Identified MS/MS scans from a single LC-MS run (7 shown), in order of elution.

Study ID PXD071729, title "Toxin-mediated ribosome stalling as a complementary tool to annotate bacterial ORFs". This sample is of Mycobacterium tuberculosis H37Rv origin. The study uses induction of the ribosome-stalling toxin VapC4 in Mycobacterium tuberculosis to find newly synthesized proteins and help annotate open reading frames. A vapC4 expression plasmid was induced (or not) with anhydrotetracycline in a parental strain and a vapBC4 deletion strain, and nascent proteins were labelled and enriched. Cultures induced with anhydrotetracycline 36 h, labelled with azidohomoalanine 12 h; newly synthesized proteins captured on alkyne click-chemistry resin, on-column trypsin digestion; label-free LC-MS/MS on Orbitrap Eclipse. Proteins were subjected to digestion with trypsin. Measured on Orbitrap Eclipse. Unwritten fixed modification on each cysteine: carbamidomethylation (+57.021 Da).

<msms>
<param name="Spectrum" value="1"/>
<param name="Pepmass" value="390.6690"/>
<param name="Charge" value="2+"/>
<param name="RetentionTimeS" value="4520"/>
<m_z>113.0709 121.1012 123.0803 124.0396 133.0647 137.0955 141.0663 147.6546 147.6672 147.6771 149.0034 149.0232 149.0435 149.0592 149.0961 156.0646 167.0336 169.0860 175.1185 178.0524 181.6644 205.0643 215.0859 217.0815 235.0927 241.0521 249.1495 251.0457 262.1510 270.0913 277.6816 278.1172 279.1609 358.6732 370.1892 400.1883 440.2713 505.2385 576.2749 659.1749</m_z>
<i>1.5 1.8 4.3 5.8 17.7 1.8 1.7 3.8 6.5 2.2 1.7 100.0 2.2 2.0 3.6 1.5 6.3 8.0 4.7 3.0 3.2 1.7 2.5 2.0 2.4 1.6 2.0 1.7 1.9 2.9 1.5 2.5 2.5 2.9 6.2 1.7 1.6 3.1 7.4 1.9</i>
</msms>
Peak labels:
175.1185	y1 +R
262.1510	y2 +S
505.2385	y4 +DQ
576.2749	y5 +A
205.0643	b2 +GM(ox)
141.0663	b2-64
First choice: GM(ox)ADQSR (fairly confident)
Explained intensity: 9%; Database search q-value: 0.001; Protein's organism: Mycobacterium tuberculosis

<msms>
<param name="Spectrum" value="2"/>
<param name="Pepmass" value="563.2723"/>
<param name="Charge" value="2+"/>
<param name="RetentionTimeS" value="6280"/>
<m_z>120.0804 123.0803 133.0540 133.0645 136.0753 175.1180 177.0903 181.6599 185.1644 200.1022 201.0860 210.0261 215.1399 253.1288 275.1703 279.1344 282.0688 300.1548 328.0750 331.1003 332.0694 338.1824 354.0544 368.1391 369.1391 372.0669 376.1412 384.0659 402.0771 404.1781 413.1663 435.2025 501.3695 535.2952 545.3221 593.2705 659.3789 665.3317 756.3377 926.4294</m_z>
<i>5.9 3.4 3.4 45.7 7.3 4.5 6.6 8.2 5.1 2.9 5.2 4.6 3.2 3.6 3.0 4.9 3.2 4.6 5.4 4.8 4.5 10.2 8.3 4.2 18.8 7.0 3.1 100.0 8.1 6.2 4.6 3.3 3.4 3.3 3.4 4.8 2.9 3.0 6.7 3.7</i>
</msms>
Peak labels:
275.1703	y2 +QK
435.2025	y3 +C
593.2705	y5 +SA
756.3377	y6 +Y
926.4294	y8 +AV
200.1022	b2 +QA
253.1288	b3-18
136.0753	imm(Y)
First choice: QAAVYSACQK (fairly confident)
Explained intensity: 10%; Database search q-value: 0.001; Protein's organism: Mycobacterium tuberculosis

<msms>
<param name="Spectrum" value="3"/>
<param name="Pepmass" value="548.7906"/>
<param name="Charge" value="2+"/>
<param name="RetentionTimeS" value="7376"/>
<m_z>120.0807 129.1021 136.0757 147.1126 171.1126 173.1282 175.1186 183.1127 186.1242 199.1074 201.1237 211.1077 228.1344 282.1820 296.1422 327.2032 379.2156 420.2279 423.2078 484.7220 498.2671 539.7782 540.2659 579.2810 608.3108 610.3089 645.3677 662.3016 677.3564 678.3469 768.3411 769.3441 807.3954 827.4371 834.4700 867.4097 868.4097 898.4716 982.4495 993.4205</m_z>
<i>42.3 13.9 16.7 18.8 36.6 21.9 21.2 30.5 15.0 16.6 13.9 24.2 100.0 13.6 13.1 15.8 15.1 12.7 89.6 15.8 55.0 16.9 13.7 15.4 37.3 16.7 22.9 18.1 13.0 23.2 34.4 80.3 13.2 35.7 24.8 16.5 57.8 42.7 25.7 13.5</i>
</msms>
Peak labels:
147.1126	y1 +K
827.4371	y7
898.4716	y8 +A
498.2671	y9^2 +P
199.1074	b2 +TP
129.1021	y1-18
834.4700	y8-64
171.1126	a2
539.7782	precursor-18^2
228.1344	int AGV
136.0757	imm(Y)
First choice: TPAGVM(ox)ITYK (fairly confident)
Explained intensity: 34%; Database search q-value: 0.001; Protein's organism: Mycobacterium tuberculosis

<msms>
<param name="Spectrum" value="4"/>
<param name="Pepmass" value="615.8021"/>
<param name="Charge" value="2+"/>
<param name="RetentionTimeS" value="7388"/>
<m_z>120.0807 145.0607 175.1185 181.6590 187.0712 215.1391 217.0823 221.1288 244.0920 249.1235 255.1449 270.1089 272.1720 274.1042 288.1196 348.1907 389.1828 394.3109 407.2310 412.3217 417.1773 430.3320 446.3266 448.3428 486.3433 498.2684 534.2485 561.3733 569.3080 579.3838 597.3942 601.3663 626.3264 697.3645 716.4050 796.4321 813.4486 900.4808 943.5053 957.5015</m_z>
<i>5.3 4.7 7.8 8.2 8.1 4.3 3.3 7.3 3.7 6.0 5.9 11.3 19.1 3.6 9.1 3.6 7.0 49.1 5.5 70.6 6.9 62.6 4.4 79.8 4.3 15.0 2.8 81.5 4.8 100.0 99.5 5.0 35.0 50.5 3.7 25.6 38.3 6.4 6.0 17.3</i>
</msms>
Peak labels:
175.1185	y1 +R
486.3433	y4 +LVV
601.3663	y5 +D
716.4050	y6 +D
813.4486	y7 +P
407.2310	y7^2
900.4808	y8 +S
957.5015	y9 +G
145.0607	b2 +SG
274.1042	b3 +E
796.4321	y7-17
First choice: SGEGSPDDLVVR (fairly confident)
Explained intensity: 14%; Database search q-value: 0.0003; Protein's organism: Mycobacterium tuberculosis
Looks chimeric with: ADTFVAGAPEPR (2+), giving b2 187.0712, y2 272.1720, b3 288.1196, y4 498.2684, y5 569.3080, y6 626.3264, y7 697.3645, y9 943.5053

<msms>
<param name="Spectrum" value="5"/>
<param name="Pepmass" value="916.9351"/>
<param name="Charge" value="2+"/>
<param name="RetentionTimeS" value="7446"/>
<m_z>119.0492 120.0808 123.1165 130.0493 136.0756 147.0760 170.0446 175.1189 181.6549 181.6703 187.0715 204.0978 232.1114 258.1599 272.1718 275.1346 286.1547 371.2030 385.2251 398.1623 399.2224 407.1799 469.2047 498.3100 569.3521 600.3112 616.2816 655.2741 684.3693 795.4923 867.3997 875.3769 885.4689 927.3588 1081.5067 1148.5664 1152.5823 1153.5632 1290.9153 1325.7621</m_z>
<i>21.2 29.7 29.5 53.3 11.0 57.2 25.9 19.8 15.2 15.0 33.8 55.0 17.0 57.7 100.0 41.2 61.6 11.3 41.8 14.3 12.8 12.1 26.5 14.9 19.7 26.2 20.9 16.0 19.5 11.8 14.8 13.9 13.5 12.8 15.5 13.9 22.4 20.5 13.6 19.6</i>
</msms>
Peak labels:
147.0760	y1 +Q
204.0978	y2 +G
275.1346	y3 +A
286.1547	b2 +WV
385.2251	b3 +V
498.3100	b4 +L
569.3521	b5 +A
684.3693	b6 +D
1152.5823	b11
130.0493	y1-17
187.0715	y2-17
258.1599	a2
399.2224	int VLAD
469.2047	int PEGNA
120.0808	imm(F)
First choice: WVVLADPEGNAFCVAGQ (confident)
Explained intensity: 52%; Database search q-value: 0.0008; Protein's organism: Mycobacterium tuberculosis

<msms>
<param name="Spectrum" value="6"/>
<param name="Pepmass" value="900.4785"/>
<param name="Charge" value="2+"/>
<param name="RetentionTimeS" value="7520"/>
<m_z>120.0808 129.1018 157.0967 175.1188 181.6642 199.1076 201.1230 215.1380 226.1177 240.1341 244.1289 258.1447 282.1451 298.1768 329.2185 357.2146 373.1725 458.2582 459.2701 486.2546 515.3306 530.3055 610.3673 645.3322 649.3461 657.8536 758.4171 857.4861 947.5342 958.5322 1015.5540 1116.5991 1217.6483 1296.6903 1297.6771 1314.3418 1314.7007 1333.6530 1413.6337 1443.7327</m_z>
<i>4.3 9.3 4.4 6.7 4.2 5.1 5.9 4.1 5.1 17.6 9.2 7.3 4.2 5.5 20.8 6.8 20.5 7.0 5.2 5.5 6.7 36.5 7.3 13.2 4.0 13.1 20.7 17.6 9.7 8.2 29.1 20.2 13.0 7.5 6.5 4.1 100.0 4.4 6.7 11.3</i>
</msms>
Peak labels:
175.1188	y1 +R
459.2701	y4 +GVQ
530.3055	y5 +A
645.3322	y6 +D
758.4171	y7 +L
857.4861	y8 +V
958.5322	y9 +T
1015.5540	y10 +G
1116.5991	y11 +T
1217.6483	y12 +T
1314.7007	y13 +P
657.8536	y13^2
1443.7327	y14 +E
201.1230	b2 +IS
258.1447	b3 +G
357.2146	b4 +V
486.2546	b5 +E
1296.6903	y13-18
1297.6771	y13-17
649.3461	y13-17^2
240.1341	b3-18
329.2185	a4
458.2582	a5
129.1018	int GV-28
157.0967	int GV
199.1076	int PT
226.1177	int SGV-18
244.1289	int SGV
373.1725	int SGVE
First choice: ISGVEPTTGTVLDAGVQR (confident)
Explained intensity: 88%; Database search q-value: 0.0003; Protein's organism: Mycobacterium tuberculosis

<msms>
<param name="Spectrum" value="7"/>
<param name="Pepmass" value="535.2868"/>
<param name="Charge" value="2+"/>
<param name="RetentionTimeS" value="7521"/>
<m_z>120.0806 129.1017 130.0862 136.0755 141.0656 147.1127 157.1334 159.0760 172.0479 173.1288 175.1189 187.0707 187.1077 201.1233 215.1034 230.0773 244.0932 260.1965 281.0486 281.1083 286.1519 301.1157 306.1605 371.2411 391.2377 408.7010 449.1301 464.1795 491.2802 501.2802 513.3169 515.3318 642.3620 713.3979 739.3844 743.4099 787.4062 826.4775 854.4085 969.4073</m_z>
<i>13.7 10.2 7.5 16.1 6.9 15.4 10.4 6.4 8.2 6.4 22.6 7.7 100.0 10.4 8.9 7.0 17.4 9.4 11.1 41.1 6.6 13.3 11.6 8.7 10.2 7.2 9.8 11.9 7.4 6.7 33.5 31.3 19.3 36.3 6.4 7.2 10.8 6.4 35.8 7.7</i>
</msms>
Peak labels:
175.1189	y1 +R
513.3169	y4 +PQL
642.3620	y5 +E
713.3979	y6 +A
826.4775	y7 +L
244.0932	b3 +GAD
First choice: GADLAEPQLR (confident)
Explained intensity: 22%; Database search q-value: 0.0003; Protein's organism: Mycobacterium tuberculosis